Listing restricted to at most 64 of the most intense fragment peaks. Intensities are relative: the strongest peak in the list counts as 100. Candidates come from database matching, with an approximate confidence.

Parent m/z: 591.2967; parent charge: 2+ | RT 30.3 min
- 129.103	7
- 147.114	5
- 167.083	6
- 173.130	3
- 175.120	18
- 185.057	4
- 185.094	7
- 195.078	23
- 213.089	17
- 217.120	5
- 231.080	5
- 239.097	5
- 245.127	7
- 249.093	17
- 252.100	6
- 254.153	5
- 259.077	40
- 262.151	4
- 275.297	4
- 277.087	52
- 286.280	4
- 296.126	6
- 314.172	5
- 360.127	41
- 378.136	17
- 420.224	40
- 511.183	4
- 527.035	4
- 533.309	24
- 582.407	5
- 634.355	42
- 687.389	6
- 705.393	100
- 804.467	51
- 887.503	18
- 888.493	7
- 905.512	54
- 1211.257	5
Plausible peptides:
#1 M(ox)ETVATISASR [0.99]
Protein: Acetyl-coenzyme A thioesterase (ACOT12, Q8WYK0); Measured neutral mass: 1180.579 Da; Order not shown by the fragments: M1-E2, S8-A9
Ions assigned: 175.120 -> y1, 262.151 -> y2, 420.224 -> y4, 533.309 -> y5, 634.355 -> y6, 705.393 -> y7, 804.467 -> y8, 905.512 -> y9, 277.087 -> b2, 378.136 -> b3, 245.127 -> y2-NH3, 687.389 -> y7-H2O, 887.503 -> y9-H2O, 888.493 -> y9-NH3, 213.089 -> b2-CH4SO, 259.077 -> b2-H2O, 360.127 -> b3-H2O, 249.093 -> a2

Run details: The sample originates from Homo sapiens. Peptides were fragmented with HCD.